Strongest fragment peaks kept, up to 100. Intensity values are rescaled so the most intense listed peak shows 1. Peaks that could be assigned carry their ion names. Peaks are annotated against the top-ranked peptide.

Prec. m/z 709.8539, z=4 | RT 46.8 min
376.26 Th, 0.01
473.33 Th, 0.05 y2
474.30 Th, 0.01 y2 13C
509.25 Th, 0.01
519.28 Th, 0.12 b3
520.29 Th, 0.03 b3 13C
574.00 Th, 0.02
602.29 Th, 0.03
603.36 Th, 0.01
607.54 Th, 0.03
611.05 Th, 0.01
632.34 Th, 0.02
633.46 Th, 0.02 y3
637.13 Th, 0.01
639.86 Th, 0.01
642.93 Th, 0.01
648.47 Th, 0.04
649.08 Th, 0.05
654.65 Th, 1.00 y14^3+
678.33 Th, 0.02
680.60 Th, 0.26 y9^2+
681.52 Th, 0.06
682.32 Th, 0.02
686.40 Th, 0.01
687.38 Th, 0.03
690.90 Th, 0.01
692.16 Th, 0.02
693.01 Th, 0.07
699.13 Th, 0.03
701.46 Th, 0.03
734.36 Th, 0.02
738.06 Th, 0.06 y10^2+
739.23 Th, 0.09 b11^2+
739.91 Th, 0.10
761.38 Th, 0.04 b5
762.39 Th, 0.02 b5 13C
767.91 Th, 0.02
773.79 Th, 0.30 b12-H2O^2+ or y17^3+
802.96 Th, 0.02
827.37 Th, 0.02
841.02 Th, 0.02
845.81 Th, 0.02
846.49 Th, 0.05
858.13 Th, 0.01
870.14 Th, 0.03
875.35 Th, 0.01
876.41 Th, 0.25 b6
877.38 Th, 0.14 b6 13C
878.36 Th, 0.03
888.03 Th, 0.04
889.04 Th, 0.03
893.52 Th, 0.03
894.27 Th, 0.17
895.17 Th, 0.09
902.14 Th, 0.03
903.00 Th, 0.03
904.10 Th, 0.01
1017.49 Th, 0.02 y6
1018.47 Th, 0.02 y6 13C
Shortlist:
* [TMT6plex]-SSDLEDNRSEDSVRPWTC[Carbamidomethyl]PK[TMT6plex] | 0.99
Calculated monoisotopic mass: 2835.3863 Da | Error: +0.1 ppm | Share of listed intensity explained: 64% | Backbone bonds with an ion: 8 of 19 | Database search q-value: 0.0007 | Order not fixed by the main ion series: S1-D3, L4-E5, N7-E10, S12-R14, P15-T17, P19-K20

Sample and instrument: Organism: Homo sapiens. Conditions of this sample: run type: fraction series; strain: Jurkat; material: cells; health: T-cell acute lymphoblastic leukemia cell line; time: 4 hours; tmt channels: vehicle (DMSO) x3, ALV1 1 µM, ALV2 1 µM; fraction: 5. Digestion enzyme: trypsin. Setup: Orbitrap Fusion Lumos, CID. Expect fragment mass errors of up to 0.5 m/z.